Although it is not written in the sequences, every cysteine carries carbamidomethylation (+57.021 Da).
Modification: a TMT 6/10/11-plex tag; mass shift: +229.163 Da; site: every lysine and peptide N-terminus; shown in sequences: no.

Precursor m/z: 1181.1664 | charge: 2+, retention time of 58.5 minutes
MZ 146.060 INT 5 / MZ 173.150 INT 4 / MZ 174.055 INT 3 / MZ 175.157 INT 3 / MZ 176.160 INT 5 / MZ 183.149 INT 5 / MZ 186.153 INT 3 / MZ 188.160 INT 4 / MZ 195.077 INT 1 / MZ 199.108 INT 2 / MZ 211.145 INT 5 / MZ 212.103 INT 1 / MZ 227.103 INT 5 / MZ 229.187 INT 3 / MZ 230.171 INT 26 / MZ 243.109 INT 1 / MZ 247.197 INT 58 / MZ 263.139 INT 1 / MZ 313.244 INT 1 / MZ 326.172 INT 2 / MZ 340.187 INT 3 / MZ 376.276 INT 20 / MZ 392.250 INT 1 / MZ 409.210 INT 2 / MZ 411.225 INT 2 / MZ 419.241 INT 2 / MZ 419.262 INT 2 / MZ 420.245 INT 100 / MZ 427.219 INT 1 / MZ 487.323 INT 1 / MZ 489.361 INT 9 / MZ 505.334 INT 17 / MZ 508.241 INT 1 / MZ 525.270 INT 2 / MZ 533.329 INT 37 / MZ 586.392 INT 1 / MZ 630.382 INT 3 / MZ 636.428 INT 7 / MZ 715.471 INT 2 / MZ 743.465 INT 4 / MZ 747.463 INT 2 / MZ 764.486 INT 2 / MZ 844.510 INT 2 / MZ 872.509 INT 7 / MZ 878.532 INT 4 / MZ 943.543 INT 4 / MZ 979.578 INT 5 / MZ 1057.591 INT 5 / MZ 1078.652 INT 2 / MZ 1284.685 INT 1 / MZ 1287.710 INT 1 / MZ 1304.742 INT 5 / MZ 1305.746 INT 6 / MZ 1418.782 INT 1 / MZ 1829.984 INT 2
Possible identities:
- W[Trp->Kynurenin]LPLEANPEVTNQFLK - good
Modifications: oxidation to kynurenine on W1 | Explained intensity: 75%
Explained peaks: 183.149 (internal LP-CO), 199.108 (internal PE-CO), 211.145 (internal LP), 212.103 (internal NP), 227.103 (internal PE), 230.171 (intact tag), 243.109 (internal NQ), 326.172 (internal PEV), 340.187 (internal PLE), 376.276 (y1), 392.250 (a1), 411.225 (internal PLEA), 420.245 (b1), 427.219 (internal PEVT), 489.361 (y2), 505.334 (a2), 525.270 (internal PLEAN), 533.329 (b2), 630.382 (b3), 636.428 (y3), 715.471 (a4), 743.465 (b4), 747.463 (y4-NH3), 764.486 (y4), 844.510 (a5), 872.509 (b5), 878.532 (y5), 943.543 (b6), 979.578 (y6), 1057.591 (b7), 1078.652 (y7), 1287.710 (y9-NH3), 1304.742 (y9), 1305.746 (y9 iso1), 1418.782 (y10)

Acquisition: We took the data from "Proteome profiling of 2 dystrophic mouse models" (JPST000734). The sample was sourced from Mus musculus. Sample conditions: strain: C57BL/6 background; material: tibialis anterior muscle; health: mixed: healthy and Duchenne muscular dystrophy models; time: 16 weeks of age; multiplexed genotypes: wild type, mdx, mdx52 (3 mice each); fraction: IEF fraction 52. Protease used: trypsin. Instrument used: Q Exactive. Fragmentation used: HCD.